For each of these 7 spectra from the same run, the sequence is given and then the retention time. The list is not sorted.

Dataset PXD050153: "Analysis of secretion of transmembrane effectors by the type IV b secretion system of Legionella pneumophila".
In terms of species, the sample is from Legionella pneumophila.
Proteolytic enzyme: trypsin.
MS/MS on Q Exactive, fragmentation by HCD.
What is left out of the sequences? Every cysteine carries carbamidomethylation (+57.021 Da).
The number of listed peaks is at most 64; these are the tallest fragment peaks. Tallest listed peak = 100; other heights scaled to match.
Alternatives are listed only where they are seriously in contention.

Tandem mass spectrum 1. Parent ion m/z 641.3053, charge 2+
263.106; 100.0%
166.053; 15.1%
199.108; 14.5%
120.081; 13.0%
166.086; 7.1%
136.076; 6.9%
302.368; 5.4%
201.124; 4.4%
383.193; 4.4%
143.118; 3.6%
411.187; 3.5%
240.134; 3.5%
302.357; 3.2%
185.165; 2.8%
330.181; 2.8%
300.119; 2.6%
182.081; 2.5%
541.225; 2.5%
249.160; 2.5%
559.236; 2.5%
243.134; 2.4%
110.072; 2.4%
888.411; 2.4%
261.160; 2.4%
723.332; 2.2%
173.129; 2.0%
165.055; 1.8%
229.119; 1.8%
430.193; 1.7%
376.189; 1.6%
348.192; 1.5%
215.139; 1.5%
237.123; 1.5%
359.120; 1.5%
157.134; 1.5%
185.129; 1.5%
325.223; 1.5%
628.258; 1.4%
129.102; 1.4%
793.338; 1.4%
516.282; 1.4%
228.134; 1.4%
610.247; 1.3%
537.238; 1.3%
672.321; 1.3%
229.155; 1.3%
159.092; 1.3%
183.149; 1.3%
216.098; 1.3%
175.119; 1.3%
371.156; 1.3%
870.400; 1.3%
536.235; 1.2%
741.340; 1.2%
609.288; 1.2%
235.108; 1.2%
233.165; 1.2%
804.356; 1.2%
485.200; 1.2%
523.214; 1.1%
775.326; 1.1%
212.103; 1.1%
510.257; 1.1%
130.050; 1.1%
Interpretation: FSLEGGDSLIPM(ox), 99%
Assignments:
m/z 263.106: y2
m/z 166.053: y1
m/z 199.108: y2-CH4SO
m/z 120.081: F immonium
m/z 201.124: SL internal
m/z 330.181: b3-H2O
m/z 243.134: LE internal
m/z 888.411: b9-H2O
m/z 173.129: SL-CO internal
m/z 376.189: y3
m/z 348.192: b3
m/z 215.139: LE-CO internal
m/z 359.120: EGGD internal
m/z 793.338: b8
m/z 235.108: b2
m/z 775.326: b8-H2O
Recorded at 43.8 min

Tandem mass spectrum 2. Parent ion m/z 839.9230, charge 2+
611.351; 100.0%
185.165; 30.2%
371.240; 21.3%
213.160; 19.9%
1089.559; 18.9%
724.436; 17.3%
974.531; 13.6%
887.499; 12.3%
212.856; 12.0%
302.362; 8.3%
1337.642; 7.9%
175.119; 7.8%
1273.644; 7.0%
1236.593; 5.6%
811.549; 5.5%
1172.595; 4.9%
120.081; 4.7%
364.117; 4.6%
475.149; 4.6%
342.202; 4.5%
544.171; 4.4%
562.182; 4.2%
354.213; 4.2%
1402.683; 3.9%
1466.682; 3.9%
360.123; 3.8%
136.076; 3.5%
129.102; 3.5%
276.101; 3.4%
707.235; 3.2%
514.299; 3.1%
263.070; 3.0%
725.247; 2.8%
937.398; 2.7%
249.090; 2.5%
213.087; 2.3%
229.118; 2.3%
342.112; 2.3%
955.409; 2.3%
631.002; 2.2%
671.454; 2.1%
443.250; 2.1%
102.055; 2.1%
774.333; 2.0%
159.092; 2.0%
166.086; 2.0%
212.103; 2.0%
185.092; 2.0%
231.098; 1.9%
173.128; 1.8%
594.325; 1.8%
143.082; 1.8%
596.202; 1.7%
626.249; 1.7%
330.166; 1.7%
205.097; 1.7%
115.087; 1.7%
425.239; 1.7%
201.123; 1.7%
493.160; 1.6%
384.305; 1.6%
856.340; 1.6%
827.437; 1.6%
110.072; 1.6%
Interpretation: LVETM(ox)DSYIPE(me)PVR, 90%
Assignments:
m/z 611.351: y5
m/z 185.165: a2
m/z 371.240: y3
m/z 213.160: b2
m/z 1089.559: y9
m/z 724.436: y6
m/z 974.531: y8
m/z 887.499: y7
m/z 1337.642: y11
m/z 175.119: y1
m/z 1273.644: y11-CH4SO
m/z 1236.593: y10
m/z 1172.595: y10-CH4SO
m/z 364.117: TM(ox)D internal
m/z 342.202: b3
m/z 354.213: y3-NH3
m/z 1402.683: y12-CH4SO
m/z 1466.682: y12
m/z 136.076: Y immonium
m/z 514.299: y4
m/z 263.070: M(ox)D internal
m/z 937.398: b8-H2O
m/z 249.090: TM(ox) internal
m/z 213.087: ET-H2O internal
m/z 229.118: VE internal
m/z 955.409: b8
m/z 443.250: b4
m/z 102.055: E immonium
m/z 774.333: b7-H2O
m/z 231.098: ET internal
m/z 594.325: y5-NH3
m/z 330.166: VET internal
m/z 425.239: b4-H2O
m/z 201.123: VE-CO internal
m/z 493.160: ETM(ox)D internal
Recorded at 32.8 min

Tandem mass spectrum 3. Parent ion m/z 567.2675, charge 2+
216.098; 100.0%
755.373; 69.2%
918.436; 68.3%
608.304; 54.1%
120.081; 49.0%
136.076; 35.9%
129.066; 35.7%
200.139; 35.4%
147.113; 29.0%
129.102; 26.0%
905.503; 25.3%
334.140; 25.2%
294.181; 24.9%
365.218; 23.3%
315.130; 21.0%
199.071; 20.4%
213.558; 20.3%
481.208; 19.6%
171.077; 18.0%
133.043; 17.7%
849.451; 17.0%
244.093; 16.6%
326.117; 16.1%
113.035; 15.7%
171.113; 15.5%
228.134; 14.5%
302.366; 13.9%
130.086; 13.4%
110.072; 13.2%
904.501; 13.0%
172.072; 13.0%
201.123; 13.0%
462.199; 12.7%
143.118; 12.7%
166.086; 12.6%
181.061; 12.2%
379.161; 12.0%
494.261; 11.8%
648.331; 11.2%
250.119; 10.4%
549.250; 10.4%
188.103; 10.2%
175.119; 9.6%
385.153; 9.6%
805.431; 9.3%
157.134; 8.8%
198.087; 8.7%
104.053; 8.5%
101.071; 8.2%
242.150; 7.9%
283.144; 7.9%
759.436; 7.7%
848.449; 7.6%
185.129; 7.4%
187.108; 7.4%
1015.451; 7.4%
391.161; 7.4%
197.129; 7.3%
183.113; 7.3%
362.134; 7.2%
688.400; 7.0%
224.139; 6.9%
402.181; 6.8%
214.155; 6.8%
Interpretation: TNYFNEAFK, 99%
Assignments:
m/z 216.098: b2
m/z 755.373: y6
m/z 918.436: y7
m/z 608.304: y5
m/z 120.081: F immonium
m/z 136.076: Y immonium
m/z 147.113: y1
m/z 129.102: y1-H2O
m/z 294.181: y2
m/z 365.218: y3
m/z 315.130: NEA internal
m/z 199.071: b2-NH3
m/z 244.093: NE internal
m/z 130.086: y1-NH3
m/z 462.199: FNEA internal
m/z 379.161: b3
m/z 494.261: y4
m/z 188.103: a2
m/z 198.087: b2-H2O
m/z 1015.451: y8-NH3
m/z 391.161: FNE internal
m/z 362.134: b3-NH3
Recorded at 30.1 min

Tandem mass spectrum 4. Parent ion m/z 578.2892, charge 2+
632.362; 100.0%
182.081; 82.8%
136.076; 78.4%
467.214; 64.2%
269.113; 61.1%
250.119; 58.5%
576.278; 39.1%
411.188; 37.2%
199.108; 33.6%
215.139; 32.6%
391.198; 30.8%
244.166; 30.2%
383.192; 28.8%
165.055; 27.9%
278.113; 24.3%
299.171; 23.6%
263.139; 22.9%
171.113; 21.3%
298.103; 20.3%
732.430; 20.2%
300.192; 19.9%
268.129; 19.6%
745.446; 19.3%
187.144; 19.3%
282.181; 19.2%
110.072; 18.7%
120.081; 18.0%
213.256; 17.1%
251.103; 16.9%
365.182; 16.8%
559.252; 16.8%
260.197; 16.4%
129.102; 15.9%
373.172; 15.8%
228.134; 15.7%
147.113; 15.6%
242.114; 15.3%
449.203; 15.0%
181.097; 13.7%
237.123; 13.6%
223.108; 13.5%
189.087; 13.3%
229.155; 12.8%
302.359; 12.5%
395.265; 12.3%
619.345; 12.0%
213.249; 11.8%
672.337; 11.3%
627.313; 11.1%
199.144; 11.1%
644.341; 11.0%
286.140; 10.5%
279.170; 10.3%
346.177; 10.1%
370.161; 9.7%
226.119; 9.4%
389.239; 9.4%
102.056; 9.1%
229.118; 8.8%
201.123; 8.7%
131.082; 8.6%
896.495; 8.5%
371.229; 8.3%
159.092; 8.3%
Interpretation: NYLNALPTSY, 99%
Assignments:
m/z 182.081: y1
m/z 136.076: Y immonium
m/z 467.214: y4
m/z 269.113: y2
m/z 250.119: a2
m/z 576.278: b5
m/z 391.198: b3
m/z 278.113: b2
m/z 299.171: LNA internal
m/z 268.129: PTS-H2O internal
m/z 282.181: ALP internal
m/z 251.103: y2-H2O
m/z 559.252: b5-NH3
m/z 449.203: y4-H2O
m/z 672.337: b6-NH3
m/z 286.140: PTS internal
m/z 370.161: y3
Recorded at 38.7 min

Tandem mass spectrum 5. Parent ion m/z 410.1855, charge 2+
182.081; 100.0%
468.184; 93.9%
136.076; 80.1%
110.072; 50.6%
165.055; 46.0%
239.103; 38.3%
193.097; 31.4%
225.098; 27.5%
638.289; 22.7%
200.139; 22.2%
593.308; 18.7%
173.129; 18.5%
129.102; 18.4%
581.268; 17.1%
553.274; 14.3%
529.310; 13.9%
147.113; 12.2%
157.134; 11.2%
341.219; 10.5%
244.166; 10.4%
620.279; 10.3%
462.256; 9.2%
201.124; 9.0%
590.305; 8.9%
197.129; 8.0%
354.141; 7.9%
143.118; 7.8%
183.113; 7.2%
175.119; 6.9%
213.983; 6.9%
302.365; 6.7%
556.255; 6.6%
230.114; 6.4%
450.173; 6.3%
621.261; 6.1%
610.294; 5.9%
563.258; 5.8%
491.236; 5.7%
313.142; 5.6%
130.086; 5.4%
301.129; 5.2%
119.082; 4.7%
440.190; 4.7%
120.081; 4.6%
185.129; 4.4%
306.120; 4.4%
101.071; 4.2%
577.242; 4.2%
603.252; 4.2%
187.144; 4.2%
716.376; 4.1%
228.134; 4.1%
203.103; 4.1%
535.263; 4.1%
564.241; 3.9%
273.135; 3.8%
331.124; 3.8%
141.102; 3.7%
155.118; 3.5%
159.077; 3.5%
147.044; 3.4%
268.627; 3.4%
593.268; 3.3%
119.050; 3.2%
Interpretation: HSENLGY, 95%
Assignments:
m/z 182.081: y1
m/z 468.184: b4
m/z 136.076: Y immonium
m/z 110.072: H immonium
m/z 239.103: y2
m/z 225.098: b2
m/z 638.289: b6
m/z 200.139: NL-CO internal
m/z 581.268: b5
m/z 553.274: a5
m/z 620.279: b6-H2O
m/z 354.141: b3
m/z 450.173: b4-H2O
m/z 621.261: b6-NH3
m/z 610.294: a6
m/z 563.258: b5-H2O
m/z 440.190: a4
m/z 228.134: NL internal
m/z 564.241: b5-NH3
m/z 331.124: SEN internal
Recorded at 14.0 min

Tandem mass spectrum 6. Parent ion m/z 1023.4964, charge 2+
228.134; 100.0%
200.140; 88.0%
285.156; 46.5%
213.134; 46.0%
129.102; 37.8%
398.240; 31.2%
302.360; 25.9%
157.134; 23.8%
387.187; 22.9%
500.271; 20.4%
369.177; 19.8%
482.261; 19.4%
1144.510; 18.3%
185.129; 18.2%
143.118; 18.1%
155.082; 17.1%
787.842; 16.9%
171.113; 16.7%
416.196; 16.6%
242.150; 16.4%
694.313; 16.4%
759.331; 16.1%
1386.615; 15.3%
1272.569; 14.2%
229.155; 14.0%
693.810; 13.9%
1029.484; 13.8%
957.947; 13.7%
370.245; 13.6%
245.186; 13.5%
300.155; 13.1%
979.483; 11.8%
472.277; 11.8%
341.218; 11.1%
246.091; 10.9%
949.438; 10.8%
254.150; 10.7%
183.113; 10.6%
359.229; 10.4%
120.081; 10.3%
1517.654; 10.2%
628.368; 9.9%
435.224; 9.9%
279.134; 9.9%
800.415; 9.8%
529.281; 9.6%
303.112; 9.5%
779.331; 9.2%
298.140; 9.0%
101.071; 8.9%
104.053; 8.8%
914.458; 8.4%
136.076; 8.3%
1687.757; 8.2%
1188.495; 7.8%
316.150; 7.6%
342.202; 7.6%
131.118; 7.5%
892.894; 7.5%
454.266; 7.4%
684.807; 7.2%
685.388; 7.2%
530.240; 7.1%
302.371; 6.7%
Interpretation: ALDSLKGDNDDQNMGINIL, 99%
Assignments:
m/z 285.156: GIN internal
m/z 398.240: GINI internal
m/z 157.134: a2
m/z 387.187: b4
m/z 500.271: b5
m/z 369.177: b4-H2O
m/z 482.261: b5-H2O
m/z 1144.510: b11
m/z 185.129: b2
m/z 787.842: b15++
m/z 416.196: NMGI internal
m/z 694.313: b13++ isotope
m/z 759.331: b14++
m/z 1386.615: b13
m/z 1272.569: b12
m/z 693.810: b13++
m/z 1029.484: b10
m/z 957.947: b18++
m/z 245.186: y2
m/z 300.155: b3
m/z 472.277: a5
m/z 341.218: y3-H2O
m/z 949.438: b18-NH3++
m/z 359.229: y3
m/z 1517.654: b14
m/z 628.368: b6
m/z 800.415: b8
m/z 303.112: NMG internal
m/z 779.331: b15-NH3++
m/z 298.140: LDS-H2O internal
m/z 101.071: Q immonium
m/z 104.053: M immonium
m/z 914.458: b9
m/z 1687.757: b16
m/z 316.150: LDS internal
m/z 342.202: y3-NH3
m/z 892.894: b17-NH3++
m/z 684.807: b13-H2O++
m/z 685.388: b7
Recorded at 41.4 min

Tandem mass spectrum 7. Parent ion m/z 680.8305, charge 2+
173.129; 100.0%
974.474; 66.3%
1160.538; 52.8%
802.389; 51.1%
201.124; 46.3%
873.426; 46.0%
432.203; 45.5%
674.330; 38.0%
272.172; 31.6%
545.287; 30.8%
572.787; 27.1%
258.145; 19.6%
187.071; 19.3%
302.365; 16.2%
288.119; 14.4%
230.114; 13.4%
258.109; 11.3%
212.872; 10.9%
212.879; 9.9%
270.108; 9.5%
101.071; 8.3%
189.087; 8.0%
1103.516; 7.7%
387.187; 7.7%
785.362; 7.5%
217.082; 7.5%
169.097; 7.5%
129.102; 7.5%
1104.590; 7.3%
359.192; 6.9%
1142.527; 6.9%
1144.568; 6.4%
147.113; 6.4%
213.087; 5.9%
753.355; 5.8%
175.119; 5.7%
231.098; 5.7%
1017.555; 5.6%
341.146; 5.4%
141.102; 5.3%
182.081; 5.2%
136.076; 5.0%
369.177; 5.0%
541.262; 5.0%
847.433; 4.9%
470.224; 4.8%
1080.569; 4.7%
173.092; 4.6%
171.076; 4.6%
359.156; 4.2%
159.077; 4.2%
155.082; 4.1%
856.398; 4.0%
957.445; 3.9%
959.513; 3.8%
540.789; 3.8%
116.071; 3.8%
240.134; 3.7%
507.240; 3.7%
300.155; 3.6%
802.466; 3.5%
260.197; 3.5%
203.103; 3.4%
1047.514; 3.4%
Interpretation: SLGETAQEICPR, 99%
Assignments:
m/z 173.129: a2
m/z 974.474: y8
m/z 1160.538: y10
m/z 802.389: y6
m/z 201.124: b2
m/z 873.426: y7
m/z 432.203: y3
m/z 674.330: y5
m/z 272.172: y2
m/z 545.287: y4
m/z 258.145: b3
m/z 187.071: GE internal
m/z 288.119: GET internal
m/z 230.114: QE-CO internal
m/z 258.109: QE internal
m/z 270.108: GET-H2O internal
m/z 101.071: Q immonium
m/z 1103.516: y9
m/z 387.187: b4
m/z 785.362: y6-NH3
m/z 359.192: a4
m/z 1142.527: y10-H2O
m/z 213.087: ET-H2O internal
m/z 175.119: y1
m/z 231.098: ET internal
m/z 369.177: b4-H2O
m/z 541.262: b6-H2O
m/z 470.224: b5-H2O
m/z 173.092: TA internal
m/z 359.156: GETA internal
m/z 159.077: GE-CO internal
m/z 155.082: TA-H2O internal
m/z 856.398: y7-NH3
m/z 957.445: y8-NH3
m/z 240.134: b3-H2O
m/z 300.155: LGE internal
m/z 203.103: ET-CO internal
Recorded at 21.0 min